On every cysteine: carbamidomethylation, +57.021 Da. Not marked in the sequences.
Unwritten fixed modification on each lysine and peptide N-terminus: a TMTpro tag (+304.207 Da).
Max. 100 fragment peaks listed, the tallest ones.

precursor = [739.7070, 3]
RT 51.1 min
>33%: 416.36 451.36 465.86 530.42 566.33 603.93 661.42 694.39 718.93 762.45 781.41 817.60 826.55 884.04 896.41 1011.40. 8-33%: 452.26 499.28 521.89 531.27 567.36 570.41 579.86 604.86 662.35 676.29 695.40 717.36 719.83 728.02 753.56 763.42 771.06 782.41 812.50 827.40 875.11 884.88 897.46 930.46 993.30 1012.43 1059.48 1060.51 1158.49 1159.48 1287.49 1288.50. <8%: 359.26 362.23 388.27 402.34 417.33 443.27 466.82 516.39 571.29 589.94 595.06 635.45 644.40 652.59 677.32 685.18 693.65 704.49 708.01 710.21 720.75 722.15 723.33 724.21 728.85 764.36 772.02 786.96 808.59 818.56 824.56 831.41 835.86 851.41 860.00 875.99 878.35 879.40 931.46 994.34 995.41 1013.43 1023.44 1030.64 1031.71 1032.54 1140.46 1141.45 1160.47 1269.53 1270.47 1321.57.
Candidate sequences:
#1 GHAFNVEFDDSQDK, 99%
Modifications: only the fixed ones | Theoretical neutral mass: 2216.0995 Da | Explained intensity: 74% | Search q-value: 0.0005 | Protein: Carbonic anhydrase 2 (CA2, P00918) | Position in protein: 63-76 | Species: Homo sapiens | Neutral mass: 2216.099 Da | Specificity: one end was not made by the enzyme
Identified fragments: [(362.23, "b1"), (416.36, "b5^2"), (451.36, "y1"), (452.26, "y1 isotope"), (465.86, "b6^2"), (499.28, "b2"), (530.42, "b7^2"), (566.33, "y2"), (567.36, "y2 isotope"), (570.41, "b3"), (571.29, "b3 isotope"), (579.86, "y7^2"), (603.93, "b8^2"), (644.40, "y8^2"), (661.42, "b9^2"), (676.29, "y3-H2O"), (694.39, "y3"), (695.40, "y3 isotope"), (717.36, "b4"), (718.93, "b10^2"), (753.56, "b11-H2O^2"), (762.45, "b11^2"), (781.41, "y4"), (782.41, "y4 isotope"), (824.56, "y11^2"), (826.55, "b12^2"), (831.41, "b5"), (860.00, "y12^2"), (879.40, "y5-NH3"), (884.04, "b13^2"), (896.41, "y5"), (897.46, "y5 isotope"), (930.46, "b6"), (931.46, "b6 isotope"), (1011.40, "y6"), (1012.43, "y6 isotope"), (1059.48, "b7"), (1060.51, "b7 isotope"), (1158.49, "y7"), (1159.48, "y7 isotope"), (1269.53, "y8-H2O"), (1270.47, "y8-H2O isotope"), (1287.49, "y8"), (1288.50, "y8 isotope"), (1321.57, "b9")]

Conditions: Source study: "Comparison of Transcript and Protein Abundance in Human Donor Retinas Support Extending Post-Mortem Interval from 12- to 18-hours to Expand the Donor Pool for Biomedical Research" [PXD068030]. This one is from Homo sapiens. The sample: material: retina (macular punch inferior to fovea); mixed in multiplex: post-mortem interval 12 h and 18 h, 7 donors; fraction: high pH fraction 22% acetonitrile. The sample was digested using trypsin. Fragmentation by CID; spectra measured on Orbitrap Eclipse. Fragment m/z values are accurate only to about 0.5.